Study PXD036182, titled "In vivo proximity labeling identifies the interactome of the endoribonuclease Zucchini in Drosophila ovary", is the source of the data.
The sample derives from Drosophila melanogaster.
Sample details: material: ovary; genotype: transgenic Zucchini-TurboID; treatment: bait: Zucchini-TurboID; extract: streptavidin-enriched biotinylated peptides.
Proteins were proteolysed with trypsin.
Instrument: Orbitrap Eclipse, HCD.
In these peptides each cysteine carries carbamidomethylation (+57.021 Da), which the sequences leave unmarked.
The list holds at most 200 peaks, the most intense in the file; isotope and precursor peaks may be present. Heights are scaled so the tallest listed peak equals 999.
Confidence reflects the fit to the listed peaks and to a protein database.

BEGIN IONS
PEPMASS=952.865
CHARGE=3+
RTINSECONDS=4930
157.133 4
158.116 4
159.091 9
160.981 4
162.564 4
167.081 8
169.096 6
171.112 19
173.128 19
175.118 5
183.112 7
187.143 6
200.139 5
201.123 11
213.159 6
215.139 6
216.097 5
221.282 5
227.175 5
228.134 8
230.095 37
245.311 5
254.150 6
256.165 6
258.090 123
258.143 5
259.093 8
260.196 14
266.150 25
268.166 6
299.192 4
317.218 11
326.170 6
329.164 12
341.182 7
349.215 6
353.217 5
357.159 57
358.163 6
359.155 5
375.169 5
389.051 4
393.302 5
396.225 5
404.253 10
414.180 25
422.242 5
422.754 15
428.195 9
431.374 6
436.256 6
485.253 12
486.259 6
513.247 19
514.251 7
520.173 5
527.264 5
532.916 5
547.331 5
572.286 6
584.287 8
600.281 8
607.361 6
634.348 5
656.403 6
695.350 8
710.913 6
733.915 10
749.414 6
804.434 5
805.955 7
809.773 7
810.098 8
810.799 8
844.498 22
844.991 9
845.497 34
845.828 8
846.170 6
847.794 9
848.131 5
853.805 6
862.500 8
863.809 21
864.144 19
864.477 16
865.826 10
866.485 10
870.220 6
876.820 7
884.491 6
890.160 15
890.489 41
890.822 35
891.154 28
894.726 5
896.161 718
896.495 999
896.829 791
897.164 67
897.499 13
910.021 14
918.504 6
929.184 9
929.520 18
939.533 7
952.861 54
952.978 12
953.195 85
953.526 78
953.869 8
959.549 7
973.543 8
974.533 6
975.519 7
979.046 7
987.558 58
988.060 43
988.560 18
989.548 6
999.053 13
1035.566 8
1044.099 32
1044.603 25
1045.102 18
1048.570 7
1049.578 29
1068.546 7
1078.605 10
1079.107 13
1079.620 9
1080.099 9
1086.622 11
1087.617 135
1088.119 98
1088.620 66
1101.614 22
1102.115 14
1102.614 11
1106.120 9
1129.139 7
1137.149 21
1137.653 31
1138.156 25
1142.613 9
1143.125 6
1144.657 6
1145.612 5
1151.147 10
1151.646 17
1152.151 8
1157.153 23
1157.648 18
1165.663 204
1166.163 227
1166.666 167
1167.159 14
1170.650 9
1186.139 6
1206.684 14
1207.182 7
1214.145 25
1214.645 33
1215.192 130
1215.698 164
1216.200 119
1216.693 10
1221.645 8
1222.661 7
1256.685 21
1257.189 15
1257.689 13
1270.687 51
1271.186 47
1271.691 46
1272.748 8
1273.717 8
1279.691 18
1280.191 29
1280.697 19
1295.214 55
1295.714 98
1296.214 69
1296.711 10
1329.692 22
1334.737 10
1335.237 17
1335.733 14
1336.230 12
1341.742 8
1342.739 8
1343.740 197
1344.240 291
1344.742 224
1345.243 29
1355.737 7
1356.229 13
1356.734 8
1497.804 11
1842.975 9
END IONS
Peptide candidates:
1) AVPCVGVSIGVERIFSVLEARAAASGLK (prob. 99%)
Mods: only the fixed ones | Theoretical neutral mass: 2855.5691 Da | Intensity explained: 82% | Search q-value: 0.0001 | Source protein: histidine--tRNA ligase (HisRS, Q8IQX8) | Stretches of unproven order: G10-V17, A20-A24
Fragment matches: b2 = 171.112; int ASG = 216.097; int VGV = 256.165; int SIG = 258.143; y2 = 260.196; b3 = 268.166; y3 = 317.218; int VPC = 357.159; int VPC M+1 = 358.163; y4 = 404.253; int PCVG = 414.180; y9^2 = 422.754; b4 = 428.195; int PCVGV = 513.247; int PCVGV M+1 = 514.251; b5 = 527.264; b6 = 584.287; int PCVGVS = 600.281; y9 = 844.498; y25^3 = 863.809; y25^3 M+1 = 864.144; y25^3 M+2 = 864.477; y26^3 = 896.161; y26^3 M+1 = 896.495; y26^3 M+2 = 896.829; y26^3 M+3 = 897.164; y27^3 = 929.184; y27^3 M+1 = 929.520; precursor^3 = 952.861; precursor^3 M+1 = 953.195; precursor^3 M+2 = 953.526; precursor^3 M+3 = 953.869; y10 = 973.543; y19-NH3^2 = 979.046; y19^2 = 987.558; y19^2 M+1 = 988.060; y19^2 M+2 = 988.560; y20^2 = 1044.099; y20^2 M+1 = 1044.603; y20^2 M+2 = 1045.102; y21-H2O^2 = 1078.605; y21-H2O^2 M+1 = 1079.107; y11 = 1086.622; y21^2 = 1087.617; y21^2 M+1 = 1088.119; y21^2 M+2 = 1088.620; y22^2 = 1137.149; y22^2 M+1 = 1137.653; y22^2 M+2 = 1138.156; y23-NH3^2 = 1157.153; y23-NH3^2 M+1 = 1157.648; y23^2 = 1165.663; y23^2 M+1 = 1166.163; y23^2 M+2 = 1166.666; y23^2 M+3 = 1167.159; y24-NH3^2 = 1206.684; y24-NH3^2 M+1 = 1207.182; y24^2 = 1215.192; y24^2 M+1 = 1215.698; y24^2 M+2 = 1216.200; y24^2 M+3 = 1216.693; b25^2 = 1270.687; b25^2 M+1 = 1271.186; b25^2 M+2 = 1271.691; y25^2 = 1295.214; y25^2 M+1 = 1295.714; y25^2 M+2 = 1296.214; y25^2 M+3 = 1296.711; y26-H2O^2 = 1334.737; y26-H2O^2 M+1 = 1335.237; y26-H2O^2 M+2 = 1335.733; y26-H2O^2 M+3 = 1336.230; y26^2 = 1343.740; y26^2 M+1 = 1344.240; y26^2 M+2 = 1344.742; y26^2 M+3 = 1345.243; b27^2 = 1355.737; b27^2 M+1 = 1356.229; b27^2 M+2 = 1356.734